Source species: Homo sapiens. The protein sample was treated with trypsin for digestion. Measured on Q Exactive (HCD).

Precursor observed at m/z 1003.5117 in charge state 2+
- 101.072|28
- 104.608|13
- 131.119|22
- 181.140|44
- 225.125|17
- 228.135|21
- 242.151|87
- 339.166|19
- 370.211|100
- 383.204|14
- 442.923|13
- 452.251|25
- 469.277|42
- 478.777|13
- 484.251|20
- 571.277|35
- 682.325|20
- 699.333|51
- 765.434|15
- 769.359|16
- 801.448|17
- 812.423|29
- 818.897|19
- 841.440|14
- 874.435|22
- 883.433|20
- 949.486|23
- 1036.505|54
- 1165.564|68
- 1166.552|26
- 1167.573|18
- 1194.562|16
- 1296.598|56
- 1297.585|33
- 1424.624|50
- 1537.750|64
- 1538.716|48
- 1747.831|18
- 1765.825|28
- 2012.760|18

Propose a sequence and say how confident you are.
1. LQQVLQMESHIQSTSDR[Label:13C(6)] 0.99

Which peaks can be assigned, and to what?
181.140 is y1 +R[Label:13C(6)], 383.204 is y3 +SD, 484.251 is y4 +T, 571.277 is y5 +S, 699.333 is y6 +Q, 812.423 is y7 +I, 949.486 is y8 +H, 1036.505 is y9 +S, 1165.564 is y10 +E, 1296.598 is y11 +M, 1537.750 is y13 +LQ, 769.359 is y13^2, 818.897 is y14^2 +V, 242.151 is b2 +LQ, 370.211 is b3 +Q, 469.277 is b4 +V, 1747.831 is y15-17, 874.435 is y15-17^2, 225.125 is b2-17, 452.251 is b4-17, 228.135 is internal-QV, 101.072 is immonium Q